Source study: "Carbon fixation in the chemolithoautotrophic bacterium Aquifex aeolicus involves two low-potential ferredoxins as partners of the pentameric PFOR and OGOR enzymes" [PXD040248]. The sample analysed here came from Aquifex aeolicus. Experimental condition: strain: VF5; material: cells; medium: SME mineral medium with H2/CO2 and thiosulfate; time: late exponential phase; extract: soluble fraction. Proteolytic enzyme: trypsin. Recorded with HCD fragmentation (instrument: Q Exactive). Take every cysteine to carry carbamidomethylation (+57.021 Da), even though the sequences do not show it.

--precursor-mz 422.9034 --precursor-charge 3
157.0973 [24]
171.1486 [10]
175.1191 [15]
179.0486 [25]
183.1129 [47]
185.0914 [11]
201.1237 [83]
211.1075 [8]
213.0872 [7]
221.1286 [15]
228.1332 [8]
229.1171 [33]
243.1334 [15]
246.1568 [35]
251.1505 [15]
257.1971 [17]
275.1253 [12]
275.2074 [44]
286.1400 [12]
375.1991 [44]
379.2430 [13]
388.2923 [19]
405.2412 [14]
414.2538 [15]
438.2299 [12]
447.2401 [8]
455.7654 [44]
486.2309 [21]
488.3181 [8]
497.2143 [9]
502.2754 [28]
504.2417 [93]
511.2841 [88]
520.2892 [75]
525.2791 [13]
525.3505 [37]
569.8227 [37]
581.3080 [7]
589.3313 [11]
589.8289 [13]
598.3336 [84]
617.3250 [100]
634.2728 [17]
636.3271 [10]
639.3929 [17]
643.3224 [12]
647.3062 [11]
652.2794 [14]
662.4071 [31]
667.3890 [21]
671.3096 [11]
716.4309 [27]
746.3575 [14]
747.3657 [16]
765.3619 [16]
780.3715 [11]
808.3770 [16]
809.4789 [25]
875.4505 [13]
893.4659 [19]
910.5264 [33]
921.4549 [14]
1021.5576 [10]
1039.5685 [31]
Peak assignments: y2 275.2074, y3 388.2923, y4 525.3505, y5 662.4071, y6 809.4789, y6 2+ 405.2412, y7 910.5264, y7 2+ 455.7654, y8 1039.5685, y8 2+ 520.2892, y9 2+ 569.8227, y10 2+ 598.3336, b3 228.1332, y2-H2O 257.1971, y8-H2O 1021.5576, y8-H2O 2+ 511.2841, y10-H2O 2+ 589.3313, int GVE 286.1400, int HLK 379.2430, y10-H2O 2+ M+1 589.8289
Top hit: AGVETFHHLKK
How sure: very high
Lower-ranked matches: none found
Chemical formula: C58H91N17O15 | Monoisotopic mass: 1265.6881 Da | Share of listed intensity explained: 40% | Bond coverage: 9 of 10 | Species: Aquifex aeolicus | Neutral mass: 1265.688 Da